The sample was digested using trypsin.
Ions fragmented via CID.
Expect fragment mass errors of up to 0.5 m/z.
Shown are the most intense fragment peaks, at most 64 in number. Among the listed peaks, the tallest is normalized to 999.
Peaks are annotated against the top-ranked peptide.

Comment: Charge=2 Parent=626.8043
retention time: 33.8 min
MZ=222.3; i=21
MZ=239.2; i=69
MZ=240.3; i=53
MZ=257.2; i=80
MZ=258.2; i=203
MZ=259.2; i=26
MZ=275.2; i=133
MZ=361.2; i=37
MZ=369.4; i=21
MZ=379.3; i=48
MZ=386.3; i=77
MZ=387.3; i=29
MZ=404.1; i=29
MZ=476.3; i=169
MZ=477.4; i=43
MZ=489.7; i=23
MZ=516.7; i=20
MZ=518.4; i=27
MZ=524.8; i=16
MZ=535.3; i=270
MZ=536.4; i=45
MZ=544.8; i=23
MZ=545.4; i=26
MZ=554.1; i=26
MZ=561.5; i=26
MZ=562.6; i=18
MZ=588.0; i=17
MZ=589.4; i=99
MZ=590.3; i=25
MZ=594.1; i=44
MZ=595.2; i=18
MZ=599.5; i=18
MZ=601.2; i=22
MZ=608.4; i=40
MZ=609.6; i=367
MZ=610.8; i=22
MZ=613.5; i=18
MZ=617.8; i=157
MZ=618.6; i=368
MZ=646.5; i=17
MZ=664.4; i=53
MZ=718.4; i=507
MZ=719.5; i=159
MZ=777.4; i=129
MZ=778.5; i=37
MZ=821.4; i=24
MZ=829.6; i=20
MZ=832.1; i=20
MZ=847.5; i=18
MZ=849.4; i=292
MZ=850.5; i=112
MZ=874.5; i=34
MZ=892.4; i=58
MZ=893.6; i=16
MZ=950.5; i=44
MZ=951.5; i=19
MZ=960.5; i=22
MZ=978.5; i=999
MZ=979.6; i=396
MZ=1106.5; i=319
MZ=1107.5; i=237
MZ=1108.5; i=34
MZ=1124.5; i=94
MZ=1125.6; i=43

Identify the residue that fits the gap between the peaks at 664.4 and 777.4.
The gap comes to 113.0. The residue that fits is leucine or isoleucine (L/I), residue mass 113.1.

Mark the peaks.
{"275.2": "y2 +QK", "404.1": "y3 +E", "535.3": "y4 +M", "664.4": "y5 +E", "777.4": "y6 +L", "892.4": "y7 +D", "361.2": "b3 +GFR", "476.3": "b4 +D", "589.4": "b5 +L", "718.4": "b6 +E", "849.4": "b7 +M", "978.5": "b8 +E", "1106.5": "b9 +Q", "257.2": "y2-H2O", "258.2": "y2-NH3", "386.3": "y3-H2O", "518.4": "y4-NH3", "874.5": "y7-H2O", "960.5": "b8-H2O", "821.4": "a7", "950.5": "a8", "617.8": "prec-H2O++", "477.4": "b4 isotope", "536.4": "y4 isotope", "590.3": "b5 isotope", "719.5": "b6 isotope", "778.5": "y6 isotope", "850.5": "b7 isotope", "893.6": "y7 isotope", "979.6": "b8 isotope", "1107.5": "b9 isotope"}

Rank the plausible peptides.
1. GFRDLEMEQK, high, 99%